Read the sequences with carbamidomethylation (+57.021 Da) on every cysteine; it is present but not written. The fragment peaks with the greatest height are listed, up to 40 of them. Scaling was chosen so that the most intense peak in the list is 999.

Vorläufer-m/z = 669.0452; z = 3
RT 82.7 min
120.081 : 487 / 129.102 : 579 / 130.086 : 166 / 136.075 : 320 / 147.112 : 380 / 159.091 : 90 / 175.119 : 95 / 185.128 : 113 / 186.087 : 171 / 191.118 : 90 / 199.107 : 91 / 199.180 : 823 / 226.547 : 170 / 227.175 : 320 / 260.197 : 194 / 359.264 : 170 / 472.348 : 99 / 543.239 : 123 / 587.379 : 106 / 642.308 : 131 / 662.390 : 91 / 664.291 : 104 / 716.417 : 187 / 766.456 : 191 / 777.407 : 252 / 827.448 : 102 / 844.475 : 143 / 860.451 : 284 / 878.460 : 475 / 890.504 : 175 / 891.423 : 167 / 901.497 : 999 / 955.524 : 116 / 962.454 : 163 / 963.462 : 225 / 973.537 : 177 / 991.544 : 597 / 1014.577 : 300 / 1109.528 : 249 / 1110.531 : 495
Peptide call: KYGLTVDTLIGQEDIVIK (firm)
Modified residues: none
Chemical formula: C91H153N21O29
Monoisotopic mass: 2004.1143 Da
Protein: Chemotaxis protein CheA (Ferpe_0477, H9UAS3)
Location: 628-645
Observed mass: 2004.114 Da
Assigned peaks: 147.112 = y1, 260.197 = y2, 359.264 = y3, 472.348 = y4, 587.379 = y5, 716.417 = y6, 844.475 = y7, 901.497 = y8, 1014.577 = y9, 662.390 = b6, 777.407 = b7, 878.460 = b8, 991.544 = b9, 129.102 = y1-H2O, 130.086 = y1-NH3, 827.448 = y7-NH3, 860.451 = b8-H2O, 973.537 = b9-H2O, 186.087 = internal-GQ, 199.180 = internal-LI-CO, 227.175 = internal-LI, 136.075 = immonium Y

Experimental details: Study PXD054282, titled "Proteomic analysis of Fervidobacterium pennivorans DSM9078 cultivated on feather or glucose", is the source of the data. The sample originates from Fervidobacterium pennivorans DSM 9078. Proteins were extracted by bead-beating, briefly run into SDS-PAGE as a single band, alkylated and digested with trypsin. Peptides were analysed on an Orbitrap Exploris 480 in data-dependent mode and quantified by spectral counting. Sample conditions: strain: DSM 9078; genome: CP003260. Peptides were generated by digestion with trypsin. For these measurements the instrument was Orbitrap Exploris 480.